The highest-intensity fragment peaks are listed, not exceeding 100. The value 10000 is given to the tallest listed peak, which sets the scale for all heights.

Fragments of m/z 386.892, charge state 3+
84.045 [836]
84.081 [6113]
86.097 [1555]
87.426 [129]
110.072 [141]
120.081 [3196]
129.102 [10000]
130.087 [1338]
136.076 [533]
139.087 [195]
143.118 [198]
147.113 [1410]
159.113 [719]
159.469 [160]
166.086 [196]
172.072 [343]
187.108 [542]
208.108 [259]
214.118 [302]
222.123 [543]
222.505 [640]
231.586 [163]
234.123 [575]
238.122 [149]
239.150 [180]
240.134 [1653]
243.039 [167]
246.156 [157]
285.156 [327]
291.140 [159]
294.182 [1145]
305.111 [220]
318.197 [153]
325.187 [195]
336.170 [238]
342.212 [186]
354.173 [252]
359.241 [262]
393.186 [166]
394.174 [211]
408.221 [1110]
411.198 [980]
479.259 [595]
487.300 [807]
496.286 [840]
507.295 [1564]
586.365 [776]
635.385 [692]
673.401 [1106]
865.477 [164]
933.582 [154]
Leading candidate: (-17.03)-QKNGIKVNFK
Confidence: confident
PTMs: cyclisation to pyroglutamate on the N-terminus; Elemental formula: C53H87N15O14; Calculated mass: 1157.6557 Da; Explained intensity: 76%; Source protein: Green fluorescent protein (GFP, P42212); Observed mass: 1157.654 Da
Marked peaks:
- a1, 84.045
- K-NH3 immonium, 84.081
- L/I immonium, 86.097
- F immonium, 120.081
- y1-H2O, 129.102
- y1-NH3, 130.087
- y1, 147.113
- b2-H2O, 222.123
- b2, 240.134
- int NGI, 285.156
- y2, 294.182
- y5^2+, 318.197
- b3-H2O, 336.170
- int KVN, 342.212
- b3, 354.173
- b4-H2O, 393.186
- b4-NH3, 394.174
- y3, 408.221
- b4, 411.198
- y4, 507.295
- y5, 635.385
- b8, 865.477

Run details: The sample is from Verticillium dahliae JR2. Experimental condition: strain: JR2; material: mycelium; medium: potato dextrose medium; time: 5 days growth; extract: GFP-Trap pull-down eluate. The digest was prepared with trypsin. The peptides were measured on Q Exactive HF. The software merged each recognised isotope cluster into one peak at charge 1.